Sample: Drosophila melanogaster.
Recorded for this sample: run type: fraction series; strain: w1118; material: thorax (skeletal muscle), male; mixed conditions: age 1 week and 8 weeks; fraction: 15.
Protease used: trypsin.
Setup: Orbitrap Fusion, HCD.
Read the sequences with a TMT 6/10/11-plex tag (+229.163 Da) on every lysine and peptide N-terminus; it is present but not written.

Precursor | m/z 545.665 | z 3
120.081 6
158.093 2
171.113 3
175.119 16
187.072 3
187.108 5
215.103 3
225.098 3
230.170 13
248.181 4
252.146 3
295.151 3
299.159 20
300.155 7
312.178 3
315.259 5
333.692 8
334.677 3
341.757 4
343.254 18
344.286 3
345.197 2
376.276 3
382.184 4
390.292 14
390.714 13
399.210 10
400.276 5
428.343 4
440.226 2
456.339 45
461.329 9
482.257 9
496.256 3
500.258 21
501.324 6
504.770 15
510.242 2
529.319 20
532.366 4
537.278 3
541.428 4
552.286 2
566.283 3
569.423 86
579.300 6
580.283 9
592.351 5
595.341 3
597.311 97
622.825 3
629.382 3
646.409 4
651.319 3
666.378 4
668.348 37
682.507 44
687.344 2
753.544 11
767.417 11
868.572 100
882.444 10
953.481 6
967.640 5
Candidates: {"LIILADVAPTSHR": "99%"}
PTMs: only the fixed ones; Formula: C71[13C]4H128N19[15N]O20; Share of listed intensity explained: 79%; Bond coverage: 12 of 12; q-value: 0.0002; Taxon: Drosophila melanogaster; Neutral mass: 1633.973 Da; Order taken from the database: none
Labelled peaks: {"158.093": "y1-NH3", "171.113": "int VA", "175.119": "y1", "187.072": "int AD", "187.108": "int DV-CO", "215.103": "int DV", "225.098": "int SH", "230.170": "whole tag", "295.151": "y2-NH3", "299.159": "y5²⁺", "300.155": "int LAD", "312.178": "y2", "315.259": "a1", "334.677": "y6²⁺", "343.254": "b1", "382.184": "y3-NH3", "399.210": "y3", "428.343": "a2", "456.339": "b2", "500.258": "y4", "541.428": "a3", "569.423": "b3", "579.300": "y5-H2O", "580.283": "y5-NH3", "597.311": "y5", "651.319": "y6-NH3", "668.348": "y6", "682.507": "b4", "753.544": "b5", "767.417": "y7", "868.572": "b6", "882.444": "y8", "953.481": "y9", "967.640": "b7"}